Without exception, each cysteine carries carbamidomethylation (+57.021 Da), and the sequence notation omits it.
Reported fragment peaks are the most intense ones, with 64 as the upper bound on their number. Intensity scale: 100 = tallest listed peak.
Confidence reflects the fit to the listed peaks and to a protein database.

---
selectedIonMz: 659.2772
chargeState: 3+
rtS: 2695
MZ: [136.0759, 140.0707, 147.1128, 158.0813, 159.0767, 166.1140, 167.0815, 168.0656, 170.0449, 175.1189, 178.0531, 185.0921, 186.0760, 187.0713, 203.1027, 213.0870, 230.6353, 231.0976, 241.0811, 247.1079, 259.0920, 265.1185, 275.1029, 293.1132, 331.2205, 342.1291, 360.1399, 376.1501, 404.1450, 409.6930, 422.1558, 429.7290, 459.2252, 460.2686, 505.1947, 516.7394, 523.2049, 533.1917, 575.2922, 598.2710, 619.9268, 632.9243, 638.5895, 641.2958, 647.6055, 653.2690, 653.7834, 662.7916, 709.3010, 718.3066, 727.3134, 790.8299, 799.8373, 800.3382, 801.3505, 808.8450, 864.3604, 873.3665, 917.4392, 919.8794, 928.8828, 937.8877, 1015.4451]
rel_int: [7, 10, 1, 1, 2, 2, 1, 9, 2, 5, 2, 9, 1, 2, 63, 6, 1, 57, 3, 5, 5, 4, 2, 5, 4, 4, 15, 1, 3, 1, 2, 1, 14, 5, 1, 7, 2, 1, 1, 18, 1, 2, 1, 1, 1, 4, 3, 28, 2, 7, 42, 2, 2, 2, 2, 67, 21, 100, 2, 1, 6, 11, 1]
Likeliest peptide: TEEYEEYDVNEDERR
Assignment confidence: 0.99
Modified residues: none
Chemical formula: C81H118N22O36
Monoisotopic mass: 1974.8079 Da
Precursor mass error: +0.9 ppm
Matched intensity: 89%
Bonds covered: 13 of 14
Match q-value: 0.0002
Matched peaks:
873.3665 → y13²⁺
808.8450 → y12²⁺
203.1027 → a2
231.0976 → b2
727.3134 → y11²⁺
662.7916 → y10²⁺
864.3604 → y13-H2O²⁺
598.2710 → y9²⁺
360.1399 → b3
459.2252 → y7²⁺
937.8877 → y14²⁺
136.0759 → imm. Y
718.3066 → y11-H2O²⁺
516.7394 → y8²⁺
928.8828 → y14-H2O²⁺
213.0870 → b2-H2O
259.0920 → int(EE)
175.1189 → y1
293.1132 → int(EY)
653.2690 → prec-H2O³⁺
342.1291 → b3-H2O
331.2205 → y2
265.1185 → int(EY-CO)
653.7834 → y10-H2O²⁺
404.1450 → int(EEY-H2O)
241.0811 → int(EE-H2O)
801.3505 → y6-NH3
422.1558 → int(EEY)
523.2049 → b4
275.1029 → int(EY-H2O)
800.3382 → y12-NH3²⁺
917.4392 → y7
166.1140 → y2²⁺
799.8373 → y12-H2O²⁺
409.6930 → y6²⁺
230.6353 → y3²⁺
1015.4451 → y8-NH3
575.2922 → y4
505.1947 → b4-H2O

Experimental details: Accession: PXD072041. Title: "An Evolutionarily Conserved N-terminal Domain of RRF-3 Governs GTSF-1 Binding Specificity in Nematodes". The study covers Caenorhabditis briggsae and Pristionchus pacificus. Cleavage enzyme: trypsin. Instrument used: Q Exactive Plus. Fragmentation used: HCD.